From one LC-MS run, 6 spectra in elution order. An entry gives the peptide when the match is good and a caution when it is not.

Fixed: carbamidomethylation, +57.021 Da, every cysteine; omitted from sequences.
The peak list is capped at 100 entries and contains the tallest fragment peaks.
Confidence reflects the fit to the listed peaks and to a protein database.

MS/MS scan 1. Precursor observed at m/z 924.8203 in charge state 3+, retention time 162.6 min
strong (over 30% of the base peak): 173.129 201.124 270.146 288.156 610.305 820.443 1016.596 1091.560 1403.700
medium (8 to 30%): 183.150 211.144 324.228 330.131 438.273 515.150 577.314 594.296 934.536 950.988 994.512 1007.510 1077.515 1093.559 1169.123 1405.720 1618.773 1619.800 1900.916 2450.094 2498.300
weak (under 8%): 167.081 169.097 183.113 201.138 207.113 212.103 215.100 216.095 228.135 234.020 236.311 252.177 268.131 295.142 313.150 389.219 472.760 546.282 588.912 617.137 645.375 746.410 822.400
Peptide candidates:
1. SLSFPILNPALSQPSQPSSPLPGSHGR via the M+1 peak (fairly confident, 90%)
What each peak is:
610.31  y6
820.44  y8 +PL
994.51  y10 +SS
1091.56  y11 +P
546.28  y11^2
1403.70  y14 +PSQ
1618.77  y16 +SQ
1007.51  y20^2
1169.12  y23^2 +PIL
201.12  b2 +SL
288.16  b3 +S
183.11  b2-18
270.15  b3-18
173.13  a2
169.10  internal PA
183.15  internal PI-28
211.14  internal PI
212.10  internal NP
228.14  internal LN
295.14  internal SQP-18
313.15  internal SQP
324.23  internal PIL
438.27  internal PILN

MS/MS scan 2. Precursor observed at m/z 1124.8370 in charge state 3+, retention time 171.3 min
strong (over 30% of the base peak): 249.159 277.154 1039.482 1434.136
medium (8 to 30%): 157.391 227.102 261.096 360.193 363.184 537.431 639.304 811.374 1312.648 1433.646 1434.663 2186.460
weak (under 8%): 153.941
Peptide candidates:
1. YITEPEMVFEEHEVNEDIQPMTAFESEK via the M+1 peak (tentative, 55%)
What each peak is:
363.18  y3 +SEK
639.30  y5 +FE
811.37  y7 +TA
1039.48  y9 +PM
277.15  b2 +YI
360.19  b3-18
249.16  a2
227.10  internal EP

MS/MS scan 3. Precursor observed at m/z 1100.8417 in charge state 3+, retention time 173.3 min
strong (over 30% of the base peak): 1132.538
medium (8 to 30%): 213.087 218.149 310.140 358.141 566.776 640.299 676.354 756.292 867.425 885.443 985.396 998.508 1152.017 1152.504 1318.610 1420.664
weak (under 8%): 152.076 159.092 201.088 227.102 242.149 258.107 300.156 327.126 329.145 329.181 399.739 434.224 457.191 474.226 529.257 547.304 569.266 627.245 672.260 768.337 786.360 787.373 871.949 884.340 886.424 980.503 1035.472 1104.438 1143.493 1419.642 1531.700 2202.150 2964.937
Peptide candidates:
1. QESLQAEVIPDPMEGEQTWPTEEELSEAK (fairly confident, 90%)
What each peak is:
218.15  y2 +AK
434.22  y4 +SE
547.30  y5 +L
676.35  y6 +E
1035.47  y9 +TEE
1132.54  y10 +P
566.78  y10^2
1318.61  y11 +W
1419.64  y12 +T
1152.02  y20^2
258.11  b2 +QE
786.36  b7
885.44  b8 +V
998.51  b9 +I
329.18  y3-18
787.37  y7-18
1143.49  y20-17^2
327.13  b3-18
569.27  b5-17
640.30  b6-17
867.43  b8-18
980.50  b9-18
1420.66  b13-18
201.09  internal AE
213.09  internal PD
242.15  internal LQ
300.16  internal AEV
310.14  internal PDP
329.15  internal QAE
358.14  internal PME
457.19  internal PTEE
627.25  internal PDPMEG
672.26  internal PMEGEQ
159.09  imm W

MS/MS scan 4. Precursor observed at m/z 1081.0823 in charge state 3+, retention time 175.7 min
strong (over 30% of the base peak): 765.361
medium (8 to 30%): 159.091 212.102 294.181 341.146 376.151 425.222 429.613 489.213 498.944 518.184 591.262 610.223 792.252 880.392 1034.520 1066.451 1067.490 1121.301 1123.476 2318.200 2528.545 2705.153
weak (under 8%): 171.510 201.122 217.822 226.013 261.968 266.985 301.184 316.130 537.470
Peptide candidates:
1. WEGGDSNSDDYDLESDMSNGWDPNEMFK via the M+1 peak (fairly confident, 85%)
What each peak is:
294.18  y2 +FK
425.22  y3 +M
765.36  y6 +PNE
880.39  y7 +D
316.13  b2 +WE
212.10  internal PN
341.15  internal PNE
159.09  imm W

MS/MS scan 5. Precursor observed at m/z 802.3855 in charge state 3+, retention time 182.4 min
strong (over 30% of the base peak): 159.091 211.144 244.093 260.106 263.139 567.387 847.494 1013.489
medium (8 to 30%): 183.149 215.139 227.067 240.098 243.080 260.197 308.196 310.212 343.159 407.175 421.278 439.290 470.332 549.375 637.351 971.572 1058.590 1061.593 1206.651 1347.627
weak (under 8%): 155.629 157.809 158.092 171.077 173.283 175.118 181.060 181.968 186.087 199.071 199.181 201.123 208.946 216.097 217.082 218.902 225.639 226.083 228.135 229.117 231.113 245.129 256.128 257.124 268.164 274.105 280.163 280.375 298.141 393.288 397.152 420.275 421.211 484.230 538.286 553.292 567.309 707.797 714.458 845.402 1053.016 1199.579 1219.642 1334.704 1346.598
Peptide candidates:
1. DQVGEDNWQQFSEQFPPLLK (fairly confident, 90%)
What each peak is:
260.20  y2 +LK
470.33  y4 +PL
567.39  y5 +P
714.46  y6 +F
971.57  y8 +EQ
1058.59  y9 +S
244.09  b2 +DQ
343.16  b3 +V
226.08  b2-18
227.07  b2-17
216.10  a2
308.20  internal PPL
421.28  internal PPLL
159.09  imm W

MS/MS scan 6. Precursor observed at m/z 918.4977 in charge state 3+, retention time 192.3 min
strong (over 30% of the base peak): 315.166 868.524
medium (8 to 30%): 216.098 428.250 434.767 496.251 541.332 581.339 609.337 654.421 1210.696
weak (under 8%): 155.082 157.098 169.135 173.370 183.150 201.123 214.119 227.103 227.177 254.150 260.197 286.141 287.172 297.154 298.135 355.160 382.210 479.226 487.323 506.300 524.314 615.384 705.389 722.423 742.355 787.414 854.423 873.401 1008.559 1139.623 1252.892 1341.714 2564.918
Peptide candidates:
1. TNVILLGDSIGDLTMADGVPGVQNILK (fairly confident, 90%)
What each peak is:
260.20  y2 +LK
487.32  y4 +NI
615.38  y5 +Q
868.52  y8 +PGV
434.77  y8^2
1139.62  y11 +DGV
1210.70  y12 +A
1341.71  y13 +M
216.10  b2 +TN
315.17  b3 +V
428.25  b4 +I
541.33  b5 +L
654.42  b6 +L
297.15  b3-18
298.14  b3-17
524.31  b5-17
1008.56  b10-18
287.17  a3
155.08  internal PG
157.10  internal GV
201.12  internal SI
214.12  internal NV
227.18  internal IL
254.15  internal GVP
286.14  internal LGD
382.21  internal PGVQ
496.25  internal PGVQN
609.34  internal PGVQNI

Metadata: Organism: Homo sapiens. Conditions of this sample: strain: HEK-293; material: cells; method: Q Exactive shotgun LC-MS/MS. The proteins had been digested by trypsin. Fragmentation was done with HCD.